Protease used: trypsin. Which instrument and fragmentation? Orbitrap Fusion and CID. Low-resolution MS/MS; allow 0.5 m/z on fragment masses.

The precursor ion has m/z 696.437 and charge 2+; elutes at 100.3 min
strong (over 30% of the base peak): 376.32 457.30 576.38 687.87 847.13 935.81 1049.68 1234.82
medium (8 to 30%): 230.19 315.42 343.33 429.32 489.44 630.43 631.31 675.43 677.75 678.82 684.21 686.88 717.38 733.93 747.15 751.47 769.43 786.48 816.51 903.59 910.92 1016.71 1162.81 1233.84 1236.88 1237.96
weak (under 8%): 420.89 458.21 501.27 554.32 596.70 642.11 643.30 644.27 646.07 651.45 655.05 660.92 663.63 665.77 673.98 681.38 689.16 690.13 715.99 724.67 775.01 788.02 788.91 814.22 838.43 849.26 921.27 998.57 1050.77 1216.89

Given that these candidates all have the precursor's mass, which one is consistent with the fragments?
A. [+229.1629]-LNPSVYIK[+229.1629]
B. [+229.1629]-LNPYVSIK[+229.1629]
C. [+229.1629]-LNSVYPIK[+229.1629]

B fits best. A count of matched b and y ions gives 11 for A, 14 for B and 9 for C.

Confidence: 0.99
Identified fragments: y1+ (376.32); y2+ (489.44); y3+ (576.38); y4+ (675.43); y5+ (838.43); y6+ (935.81); y7+ (1049.68); b1+ (343.33); b2+ (457.30); b3+ (554.32); b4+ (717.38); b5+ (816.51); b6+ (903.59); b7+ (1016.71); b7-H2O+ (998.57); a1+ (315.42); a2+ (429.32); parent-H2O++ (687.87); b2+ isotope (458.21); y7+ isotope (1050.77)